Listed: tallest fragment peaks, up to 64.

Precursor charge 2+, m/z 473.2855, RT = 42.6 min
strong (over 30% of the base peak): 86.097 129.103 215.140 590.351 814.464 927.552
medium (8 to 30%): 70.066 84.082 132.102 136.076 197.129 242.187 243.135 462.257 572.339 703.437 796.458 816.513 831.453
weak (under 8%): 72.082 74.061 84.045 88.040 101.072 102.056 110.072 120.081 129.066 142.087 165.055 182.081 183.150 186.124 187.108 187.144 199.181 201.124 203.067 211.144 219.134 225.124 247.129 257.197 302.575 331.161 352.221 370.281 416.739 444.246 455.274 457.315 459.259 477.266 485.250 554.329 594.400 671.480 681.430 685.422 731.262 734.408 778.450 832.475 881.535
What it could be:
1. ELLKKSDL	99%
Modified residues: none; Elemental formula: C42H76N10O14; Calculated monoisotopic mass: 944.5542 Da; Error: +2.3 ppm; Share of listed intensity explained: 61%; Bond coverage: 6 of 7; Species: Homo sapiens; Residues the ladder does not order: K5-S6
Matched peaks: 84.045 (imm(E-H2O)), 84.082 (imm(K-NH3)), 86.097 (imm(L/I)), 88.040 (imm(D)), 102.056 (a1), 132.102 (y1), 203.067 (SD internal), 215.140 (a2), 225.124 (b2-H2O), 242.187 (LK internal), 243.135 (b2), 247.129 (y2), 257.197 (KK internal), 331.161 (KSD internal), 352.221 (y6 2+), 370.281 (LKK internal), 444.246 (y4-H2O), 457.315 (LKKS internal), 459.259 (KKSD internal), 462.257 (y4), 572.339 (y5-H2O), 590.351 (y5), 594.400 (b5-H2O), 681.430 (b6-H2O), 685.422 (y6-H2O), 703.437 (y6), 796.458 (b7-H2O), 814.464 (b7), 816.513 (y7)

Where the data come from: Organism(s): Homo sapiens. Sample details: extract: MHC class I immunoprecipitated peptides. No protease digestion was performed before the peptides were measured. Instrument = orbitrap.